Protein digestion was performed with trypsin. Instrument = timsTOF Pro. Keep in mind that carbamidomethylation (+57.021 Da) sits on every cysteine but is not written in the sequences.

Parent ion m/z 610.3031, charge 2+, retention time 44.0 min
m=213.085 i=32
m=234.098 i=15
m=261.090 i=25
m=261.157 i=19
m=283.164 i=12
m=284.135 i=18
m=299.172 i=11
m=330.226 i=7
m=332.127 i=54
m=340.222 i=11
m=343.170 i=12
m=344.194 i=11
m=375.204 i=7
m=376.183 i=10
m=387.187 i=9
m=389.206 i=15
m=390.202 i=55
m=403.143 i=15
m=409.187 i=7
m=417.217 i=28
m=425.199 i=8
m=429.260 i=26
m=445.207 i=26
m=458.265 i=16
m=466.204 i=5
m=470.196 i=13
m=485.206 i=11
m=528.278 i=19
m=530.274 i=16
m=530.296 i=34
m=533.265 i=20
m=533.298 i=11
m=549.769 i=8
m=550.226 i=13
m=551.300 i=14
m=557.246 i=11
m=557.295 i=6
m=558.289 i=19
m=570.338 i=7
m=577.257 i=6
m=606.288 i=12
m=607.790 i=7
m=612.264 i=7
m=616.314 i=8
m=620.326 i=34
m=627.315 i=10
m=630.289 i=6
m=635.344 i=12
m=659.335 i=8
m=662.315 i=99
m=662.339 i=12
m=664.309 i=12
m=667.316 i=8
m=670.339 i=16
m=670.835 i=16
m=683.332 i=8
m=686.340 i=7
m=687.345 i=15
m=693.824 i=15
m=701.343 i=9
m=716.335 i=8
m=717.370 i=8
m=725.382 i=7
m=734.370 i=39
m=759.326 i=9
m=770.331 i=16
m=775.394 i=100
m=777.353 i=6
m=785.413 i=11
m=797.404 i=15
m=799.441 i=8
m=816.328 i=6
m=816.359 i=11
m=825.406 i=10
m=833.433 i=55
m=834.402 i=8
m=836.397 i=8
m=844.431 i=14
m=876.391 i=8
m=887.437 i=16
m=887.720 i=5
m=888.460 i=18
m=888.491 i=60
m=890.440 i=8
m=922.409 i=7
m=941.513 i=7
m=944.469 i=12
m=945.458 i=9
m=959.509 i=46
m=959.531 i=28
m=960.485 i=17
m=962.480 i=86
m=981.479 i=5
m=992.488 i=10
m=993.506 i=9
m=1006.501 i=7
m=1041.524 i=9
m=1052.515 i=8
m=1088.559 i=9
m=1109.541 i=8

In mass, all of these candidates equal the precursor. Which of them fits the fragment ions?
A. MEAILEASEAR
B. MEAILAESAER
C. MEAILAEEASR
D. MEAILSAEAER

Select A (MEAILEASEAR).

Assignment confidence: 0.99
Explained peaks: 775.394 y7, 662.315 y6, 888.491 y8, 332.127 b3, 959.509 y9, 417.217 a4, 445.207 b4, 261.090 b2, 533.265 y5, 558.289 b5, 687.345 b6, 1088.559 y10, 375.204 y3, 941.513 y9-H2O